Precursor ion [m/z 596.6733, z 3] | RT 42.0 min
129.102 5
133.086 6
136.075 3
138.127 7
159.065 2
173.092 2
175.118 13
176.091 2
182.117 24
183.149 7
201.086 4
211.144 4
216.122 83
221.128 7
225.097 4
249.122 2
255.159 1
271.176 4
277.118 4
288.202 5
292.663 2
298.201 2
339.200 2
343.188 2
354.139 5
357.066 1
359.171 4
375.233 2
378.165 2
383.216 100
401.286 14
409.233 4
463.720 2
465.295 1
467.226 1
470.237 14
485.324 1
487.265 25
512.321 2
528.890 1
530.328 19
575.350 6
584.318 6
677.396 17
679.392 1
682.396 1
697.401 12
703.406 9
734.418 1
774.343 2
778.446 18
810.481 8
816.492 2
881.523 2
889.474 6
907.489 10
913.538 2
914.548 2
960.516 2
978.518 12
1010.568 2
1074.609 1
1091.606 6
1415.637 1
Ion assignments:
175.118	y1
271.176	y2-NH3
288.202	y2
292.663	b5^2+
339.200	y5^2+
359.171	PFN internal
378.165	ETF internal
401.286	y3
470.237	b4-NH3
487.265	b4
512.321	y4-H2O
530.328	y4
584.318	b5
677.396	y5
679.392	b6-H2O
697.401	b6
778.446	y6
810.481	b7
881.523	b8
889.474	y7-H2O
907.489	y7
960.516	y8-H2O
978.518	y8
1010.568	b9
1091.606	y9
Best candidate: KPFNPLLAETFELIR - confident, 99%
Monoisotopic mass: 1786.9982 Da
Matched intensity: 40%
Bond coverage: 11 of 14
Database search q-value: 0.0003
Protein: Oxysterol-binding protein homolog 3 (OSH3, P38713)
Protein positions: 717-731
Order not shown by the fragments: K1-N4
Another precursor seems to contribute: SHEIYSGTPIQSISLR (3+), giving b2 225.097, b3 354.139, y3 375.233, b4 467.226, y5 575.350, y6 703.406, b7 774.343, y7 816.492, y8 913.538

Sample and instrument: Sample from Saccharomyces cerevisiae. The study maps sites on the H3K79 methyltransferase Dot1p that are phosphorylated by the MAP kinase Hog1p, using in vitro kinase assays with dead-kinase controls (Hog1p-K52R, Hog1p-D144A) to rule out co-purified kinases. This entry holds one run: Dot1p purified from a yeast hog1 slt2 double-knockout strain. Experimental condition: material: purified Dot1p protein (gel band). Digestion enzyme: trypsin. Mass spectrometer: Q Exactive HF.